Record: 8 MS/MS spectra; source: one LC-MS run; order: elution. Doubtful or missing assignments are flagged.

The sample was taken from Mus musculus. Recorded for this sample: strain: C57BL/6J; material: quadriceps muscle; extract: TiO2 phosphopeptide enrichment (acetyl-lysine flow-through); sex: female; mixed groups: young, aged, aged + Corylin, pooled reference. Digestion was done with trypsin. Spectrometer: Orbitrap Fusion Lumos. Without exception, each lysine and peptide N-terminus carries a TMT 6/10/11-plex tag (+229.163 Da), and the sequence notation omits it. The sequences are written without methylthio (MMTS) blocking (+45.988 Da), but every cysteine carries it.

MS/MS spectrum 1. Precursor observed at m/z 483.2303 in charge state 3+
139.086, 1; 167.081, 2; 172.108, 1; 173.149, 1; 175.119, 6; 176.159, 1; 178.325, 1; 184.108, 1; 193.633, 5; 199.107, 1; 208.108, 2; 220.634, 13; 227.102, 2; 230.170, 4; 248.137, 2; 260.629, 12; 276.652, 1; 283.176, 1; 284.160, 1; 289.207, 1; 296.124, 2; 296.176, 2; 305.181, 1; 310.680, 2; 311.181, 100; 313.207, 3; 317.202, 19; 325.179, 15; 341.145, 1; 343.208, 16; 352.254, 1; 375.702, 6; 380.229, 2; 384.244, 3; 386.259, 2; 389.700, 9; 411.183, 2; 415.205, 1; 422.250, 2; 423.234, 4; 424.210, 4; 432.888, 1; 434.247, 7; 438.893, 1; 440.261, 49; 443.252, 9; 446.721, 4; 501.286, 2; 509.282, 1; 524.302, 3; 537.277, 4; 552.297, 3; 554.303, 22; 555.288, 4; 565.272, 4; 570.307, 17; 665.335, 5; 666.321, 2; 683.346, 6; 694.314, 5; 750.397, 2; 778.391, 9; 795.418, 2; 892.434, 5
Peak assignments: 175.119: y1 +R | 343.208: y3 +PA | 172.108: y3^2 | 440.261: y4 +P | 220.634: y4^2 | 554.303: y5 +N | 683.346: y6 +E | 317.202: b1 +S | 501.286: b3 +PS | 422.250: y4-H2O | 423.234: y4-NH3 | 537.277: y5-NH3 | 665.335: y6-H2O | 666.321: y6-NH3 | 570.307: b4-H3PO4 | 289.207: a1 | 386.259: a2 | 199.107: int(PE-CO) | 227.102: int(PE) | 341.145: int(PEN) | 230.170: tag ion
Putative peptide: SPSS[Phospho]PENPPAR
Estimated confidence: 0.98
Close rivals: none close
Mods: phosphorylation on S4

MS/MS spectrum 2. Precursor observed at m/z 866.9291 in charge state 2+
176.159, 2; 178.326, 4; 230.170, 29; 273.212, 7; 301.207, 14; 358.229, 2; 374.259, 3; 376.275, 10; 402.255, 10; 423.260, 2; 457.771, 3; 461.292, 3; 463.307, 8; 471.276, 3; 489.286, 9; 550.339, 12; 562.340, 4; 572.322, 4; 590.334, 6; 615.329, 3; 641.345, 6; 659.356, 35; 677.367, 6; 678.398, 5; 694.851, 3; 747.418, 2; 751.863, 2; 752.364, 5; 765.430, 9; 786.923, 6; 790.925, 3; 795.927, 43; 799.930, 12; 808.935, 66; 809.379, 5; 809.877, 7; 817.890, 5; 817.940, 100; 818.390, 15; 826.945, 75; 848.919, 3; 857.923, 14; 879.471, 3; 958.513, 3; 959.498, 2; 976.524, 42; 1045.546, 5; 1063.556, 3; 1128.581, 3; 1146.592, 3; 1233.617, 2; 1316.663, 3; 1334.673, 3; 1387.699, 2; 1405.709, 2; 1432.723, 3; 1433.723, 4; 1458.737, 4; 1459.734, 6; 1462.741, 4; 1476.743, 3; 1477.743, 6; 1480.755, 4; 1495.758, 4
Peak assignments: 376.275: y1 +K | 463.307: y2 +S | 550.339: y3 +S | 678.398: y4 +Q | 765.430: y5 +S | 879.471: y6 +N | 976.524: y7 +P | 301.207: b1 +A | 402.255: b2 +T | 489.286: b3 +S | 590.334: b4 +T | 747.418: y5-H2O | 958.513: y7-H2O | 959.498: y7-NH3 | 1045.546: y8-H3PO4 | 1146.592: y9-H3PO4 | 1233.617: y10-H3PO4 | 1334.673: y11-H3PO4 | 471.276: b3-H2O | 572.322: b4-H2O | 659.356: b5-H3PO4 | 273.212: a1 | 374.259: a2 | 461.292: a3 | 562.340: a4 | 817.940: precursor-H3PO4^2 | 857.923: precursor-H2O^2 | 230.170: tag ion
Putative peptide: ATSTS[Phospho]PNSQSSK
Estimated confidence: 0.98
Close rivals: none close
Mods: phosphorylation on S5

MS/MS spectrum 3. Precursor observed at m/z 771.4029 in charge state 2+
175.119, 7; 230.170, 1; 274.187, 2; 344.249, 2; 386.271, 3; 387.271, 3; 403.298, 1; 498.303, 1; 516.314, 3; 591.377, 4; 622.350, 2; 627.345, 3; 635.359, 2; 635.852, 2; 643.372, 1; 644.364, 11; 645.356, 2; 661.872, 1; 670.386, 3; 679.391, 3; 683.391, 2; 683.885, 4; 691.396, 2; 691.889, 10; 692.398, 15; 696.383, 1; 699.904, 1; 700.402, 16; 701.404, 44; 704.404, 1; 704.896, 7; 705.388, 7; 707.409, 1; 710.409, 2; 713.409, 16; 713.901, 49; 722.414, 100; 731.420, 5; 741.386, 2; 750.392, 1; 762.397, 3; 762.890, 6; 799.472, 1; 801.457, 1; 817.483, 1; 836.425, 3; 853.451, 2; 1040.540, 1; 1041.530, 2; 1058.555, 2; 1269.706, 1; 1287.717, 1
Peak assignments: 175.119: y1 +R | 274.187: y2 +V | 387.271: y3 +L | 516.314: y4 +E | 645.356: y5 +E | 801.457: y6 +R | 386.271: b1 +R | 498.303: y4-H2O | 627.345: y5-H2O | 1058.555: y9-H3PO4 | 643.372: b4-H3PO4 | 799.472: b5-H3PO4 | 1269.706: b9-H3PO4 | 635.359: b9-H3PO4^2 | 722.414: precursor-H3PO4^2 | 762.397: precursor-H2O^2 | 762.890: precursor-NH3^2 | 230.170: tag ion
Putative peptide: RS[Phospho]TSREELVR
Estimated confidence: 0.45
Close rivals: RSTS[Phospho]REELVR, probability 0.40; RST[Phospho]SREELVR, probability 0.15
The fragments leave the site open.

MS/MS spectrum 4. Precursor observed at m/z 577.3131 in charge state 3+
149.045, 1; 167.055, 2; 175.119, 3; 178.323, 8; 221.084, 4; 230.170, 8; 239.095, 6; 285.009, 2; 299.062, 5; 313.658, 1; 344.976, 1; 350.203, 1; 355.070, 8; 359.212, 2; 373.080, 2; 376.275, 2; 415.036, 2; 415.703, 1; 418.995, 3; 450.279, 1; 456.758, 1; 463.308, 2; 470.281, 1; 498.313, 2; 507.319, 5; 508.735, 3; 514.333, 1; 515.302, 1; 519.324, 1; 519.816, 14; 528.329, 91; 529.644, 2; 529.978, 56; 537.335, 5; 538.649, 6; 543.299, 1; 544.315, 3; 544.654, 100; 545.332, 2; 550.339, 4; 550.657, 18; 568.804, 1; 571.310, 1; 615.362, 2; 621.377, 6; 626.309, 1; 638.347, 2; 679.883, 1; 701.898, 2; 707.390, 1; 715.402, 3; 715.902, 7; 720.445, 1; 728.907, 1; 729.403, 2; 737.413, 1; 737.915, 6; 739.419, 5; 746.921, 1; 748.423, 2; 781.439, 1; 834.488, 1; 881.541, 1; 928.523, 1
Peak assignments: 376.275: y1 +K | 463.308: y2 +S | 550.339: y3 +S | 621.377: y4 +A | 720.445: y5 +V | 834.488: y6 +N | 545.332: y8^2 +RV | 359.212: b1 +E | 543.299: b3-H3PO4 | 350.203: b4-H3PO4^2 | 456.758: b6-H3PO4^2 | 544.654: precursor-H3PO4^3 | 571.310: precursor-H2O^3 | 230.170: tag ion
Putative peptide: ET[Phospho]TRVNVASSK
Estimated confidence: 0.50
Close rivals: ETT[Phospho]RVNVASSK, probability 0.50
The fragments leave the site open.

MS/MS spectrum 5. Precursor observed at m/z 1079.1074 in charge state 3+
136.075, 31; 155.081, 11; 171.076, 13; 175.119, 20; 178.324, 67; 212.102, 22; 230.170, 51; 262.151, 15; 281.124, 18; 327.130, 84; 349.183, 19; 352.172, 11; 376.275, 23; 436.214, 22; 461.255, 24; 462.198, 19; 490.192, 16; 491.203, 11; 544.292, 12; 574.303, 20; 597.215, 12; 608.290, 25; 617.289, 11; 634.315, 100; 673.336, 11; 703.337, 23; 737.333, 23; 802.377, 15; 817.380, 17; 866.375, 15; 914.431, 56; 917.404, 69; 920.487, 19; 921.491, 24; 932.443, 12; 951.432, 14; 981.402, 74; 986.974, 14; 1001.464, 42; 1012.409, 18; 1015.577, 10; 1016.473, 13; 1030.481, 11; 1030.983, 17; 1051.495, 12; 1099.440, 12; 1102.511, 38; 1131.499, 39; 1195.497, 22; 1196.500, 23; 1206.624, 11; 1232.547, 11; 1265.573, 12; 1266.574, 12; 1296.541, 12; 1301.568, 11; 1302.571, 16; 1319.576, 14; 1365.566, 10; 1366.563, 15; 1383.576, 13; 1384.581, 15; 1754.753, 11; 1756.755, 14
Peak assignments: 175.119: y1 +R | 262.151: y2 +S | 349.183: y3 +S | 436.214: y4 +S | 634.315: y6 +PT | 1012.409: y9 +PNS[Phospho] | 1099.440: y10 +S | 461.255: b3 +SGS | 608.290: b4 +M[Oxidation] | 737.333: b5 +E | 866.375: b6 +E | 981.402: b7 +D | 1195.497: b9 +VD | 1296.541: b10 +T | 1383.576: b11 +S | 617.289: y6-NH3 | 703.337: y7-H3PO4 | 352.172: y7-H3PO4^2 | 817.380: y8-H3PO4 | 914.431: y9-H3PO4 | 1001.464: y10-H3PO4 | 1102.511: y11-H3PO4 | 1265.573: y12-H3PO4 | 1754.753: y17-H3PO4 | 544.292: b4-CH4SO | 673.336: b5-CH4SO | 802.377: b6-CH4SO | 917.404: b7-CH4SO | 1016.473: b8-CH4SO | 1131.499: b9-CH4SO | 1232.547: b10-CH4SO | 1319.576: b11-CH4SO | 1365.566: b11-H2O | 155.081: int(PG) | 212.102: int(PN) | 327.130: int(PGGD) | 490.192: int(PGGDY) | 136.075: Imm-Y | 230.170: tag ion | 1196.500: b9+i | 1266.574: y12-H3PO4+i | 1366.563: b11-H2O+i | 1384.581: b11+i
Putative peptide: SGSM[Oxidation]EEDVDTSPGGDYYTSPNS[Phospho]PTSSSR
Estimated confidence: 0.99
Close rivals: none close
Mods: oxidation on M4 and phosphorylation on S22

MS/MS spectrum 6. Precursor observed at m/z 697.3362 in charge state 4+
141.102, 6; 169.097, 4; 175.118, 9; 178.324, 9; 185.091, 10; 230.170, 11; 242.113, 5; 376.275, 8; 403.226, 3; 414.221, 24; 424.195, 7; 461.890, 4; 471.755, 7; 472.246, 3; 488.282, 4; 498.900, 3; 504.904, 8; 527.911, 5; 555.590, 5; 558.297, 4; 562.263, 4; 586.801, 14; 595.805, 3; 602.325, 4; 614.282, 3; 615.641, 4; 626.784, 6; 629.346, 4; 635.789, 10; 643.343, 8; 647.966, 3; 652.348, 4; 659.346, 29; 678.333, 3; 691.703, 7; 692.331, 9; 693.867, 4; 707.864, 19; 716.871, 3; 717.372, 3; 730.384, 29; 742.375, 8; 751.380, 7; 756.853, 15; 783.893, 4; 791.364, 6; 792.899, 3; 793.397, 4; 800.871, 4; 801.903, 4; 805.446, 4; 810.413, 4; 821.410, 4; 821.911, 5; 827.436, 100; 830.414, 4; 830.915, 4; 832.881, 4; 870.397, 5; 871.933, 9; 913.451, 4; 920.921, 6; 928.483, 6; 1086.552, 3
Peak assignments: 175.118: y1 +R | 488.282: y4 +ALE | 602.325: y5 +N | 659.346: y6 +G | 730.384: y7 +A | 827.436: y8 +P | 414.221: y8^2 | 928.483: y9 +T | 1086.552: y11 +GT | 635.789: b6^2 | 424.195: b6^3 | 692.331: b7^2 +L | 461.890: b7^3 | 756.853: b8^2 +E | 504.904: b8^3 | 810.413: y8-NH3 | 805.446: b3-H3PO4 | 403.226: b3-H3PO4^2 | 471.755: b4-H3PO4^2 | 562.263: b5-H2O^2 | 586.801: b6-H3PO4^2 | 626.784: b6-H2O^2 | 643.343: b7-H3PO4^2 | 707.864: b8-H3PO4^2 | 751.380: b9-H3PO4^2 | 791.364: b9-H2O^2 | 801.903: b10-H3PO4^2 | 830.414: b11-H3PO4^2 | 870.397: b11-H2O^2 | 920.921: b12-H2O^2 | 141.102: int(PA-CO) | 169.097: int(PA) | 230.170: tag ion | 830.915: b11-H3PO4^2+i
Putative peptide: KCS[Phospho]HTELESTGTTPAGNALER
Estimated confidence: 0.98
Close rivals: none close
Mods: phosphorylation on S3

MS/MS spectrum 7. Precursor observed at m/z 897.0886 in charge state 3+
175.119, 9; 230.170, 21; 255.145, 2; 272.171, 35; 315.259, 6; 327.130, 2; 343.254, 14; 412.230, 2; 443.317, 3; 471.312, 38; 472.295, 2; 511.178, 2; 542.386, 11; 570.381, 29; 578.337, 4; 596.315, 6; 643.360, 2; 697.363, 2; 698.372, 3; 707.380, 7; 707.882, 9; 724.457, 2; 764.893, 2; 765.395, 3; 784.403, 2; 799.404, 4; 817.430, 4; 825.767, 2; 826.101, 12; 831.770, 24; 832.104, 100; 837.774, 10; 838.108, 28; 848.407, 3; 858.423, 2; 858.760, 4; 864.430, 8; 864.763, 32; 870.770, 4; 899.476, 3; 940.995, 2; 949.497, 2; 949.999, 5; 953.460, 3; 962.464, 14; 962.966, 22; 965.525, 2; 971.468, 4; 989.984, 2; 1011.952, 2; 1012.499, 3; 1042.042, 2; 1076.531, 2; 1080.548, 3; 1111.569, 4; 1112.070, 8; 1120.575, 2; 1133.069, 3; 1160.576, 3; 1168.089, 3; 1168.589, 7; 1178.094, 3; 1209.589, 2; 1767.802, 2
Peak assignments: 175.119: y1 +R | 272.171: y2 +P | 343.254: b1 +L | 471.312: b2 +Q | 570.381: b3 +V | 724.457: b5 +PG | 255.145: y2-NH3 | 412.230: y4-H3PO4 | 596.315: y6-H3PO4 | 697.363: y7-H3PO4 | 578.337: y9-H3PO4^2 | 707.380: y11-H3PO4^2 | 764.893: y12-H3PO4^2 | 965.525: b8-H3PO4 | 1080.548: b9-H3PO4 | 1209.589: b10-H3PO4 | 949.497: b14-H3PO4^2 | 315.259: a1 | 443.317: a2 | 542.386: a3 | 864.430: precursor-H3PO4^3 | 327.130: int(PGGD) | 230.170: tag ion | 707.882: y11-H3PO4^2+i | 765.395: y12-H3PO4^2+i | 949.999: b14-H3PO4^2+i
Putative peptide: LQVPGGDS[Phospho]DEETKTPSAS[Phospho]PR
Estimated confidence: 0.98
Close rivals: none close
Mods: phosphorylation on S8 and phosphorylation on S18

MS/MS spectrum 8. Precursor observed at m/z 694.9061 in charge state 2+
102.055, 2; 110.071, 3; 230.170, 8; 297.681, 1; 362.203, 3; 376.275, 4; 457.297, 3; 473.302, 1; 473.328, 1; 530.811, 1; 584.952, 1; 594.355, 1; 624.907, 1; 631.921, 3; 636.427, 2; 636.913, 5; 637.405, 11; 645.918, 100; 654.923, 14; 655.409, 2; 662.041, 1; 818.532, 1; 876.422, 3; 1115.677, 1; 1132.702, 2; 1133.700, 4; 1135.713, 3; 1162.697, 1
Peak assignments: 376.275: y1 +K | 636.427: y3 +FL | 473.302: b2 +SR | 818.532: y5-H3PO4 | 655.409: b4-H3PO4 | 645.918: precursor-H3PO4^2 | 230.170: tag ion
Putative peptide: SRLS[Phospho]FLK
Estimated confidence: 0.90
Close rivals: none close
Mods: phosphorylation on S4